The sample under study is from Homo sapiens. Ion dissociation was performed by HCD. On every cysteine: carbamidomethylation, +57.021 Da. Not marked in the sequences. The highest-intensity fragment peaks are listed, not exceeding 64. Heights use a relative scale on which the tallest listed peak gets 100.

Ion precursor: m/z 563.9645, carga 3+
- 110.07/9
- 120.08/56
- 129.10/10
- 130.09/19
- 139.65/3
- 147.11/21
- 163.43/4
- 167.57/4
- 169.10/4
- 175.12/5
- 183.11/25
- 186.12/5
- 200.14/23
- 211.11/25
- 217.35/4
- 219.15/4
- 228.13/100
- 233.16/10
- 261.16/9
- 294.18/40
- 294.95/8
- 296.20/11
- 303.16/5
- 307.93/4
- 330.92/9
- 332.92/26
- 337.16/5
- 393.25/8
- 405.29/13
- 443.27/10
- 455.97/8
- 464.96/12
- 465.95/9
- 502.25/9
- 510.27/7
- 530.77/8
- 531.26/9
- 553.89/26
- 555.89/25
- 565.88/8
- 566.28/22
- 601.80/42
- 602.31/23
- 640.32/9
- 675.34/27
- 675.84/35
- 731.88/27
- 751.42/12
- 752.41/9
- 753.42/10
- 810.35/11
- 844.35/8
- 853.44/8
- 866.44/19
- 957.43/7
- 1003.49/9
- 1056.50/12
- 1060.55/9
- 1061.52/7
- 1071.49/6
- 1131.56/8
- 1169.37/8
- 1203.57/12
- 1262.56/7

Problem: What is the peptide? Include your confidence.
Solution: LNLFAAGHDGGMIVFK
Probability: 99%

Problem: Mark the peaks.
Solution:
imm(H)	110.07
imm(F)	120.08
y1-H2O	129.10
y1-NH3	130.09
y1	147.11
a2	200.14
b2-NH3	211.11
b2	228.13
internal LF-CO	233.16
internal LF	261.16
y2	294.18
internal AAGH	337.16
y3	393.25
y9 2+	502.25
y10 2+	530.77
y11 2+	566.28
y12 2+	601.80
b13-H2O 2+	640.32
y13 2+	675.34
y13 2+ isotope	675.84
y14 2+	731.88
y7	751.42
y8	866.44
y9	1003.49
y11	1131.56

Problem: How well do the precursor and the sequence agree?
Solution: The calculated value is m/z 563.9642, and the resulting error is +0.5 ppm.

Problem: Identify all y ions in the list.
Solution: y1, y2, y3, y7, y8, y9, y10, y11, y12, y13 and y14.

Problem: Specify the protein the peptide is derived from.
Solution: Coatomer subunit alpha (COPA, P53621), residues 303 to 318.

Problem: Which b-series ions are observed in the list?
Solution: b2.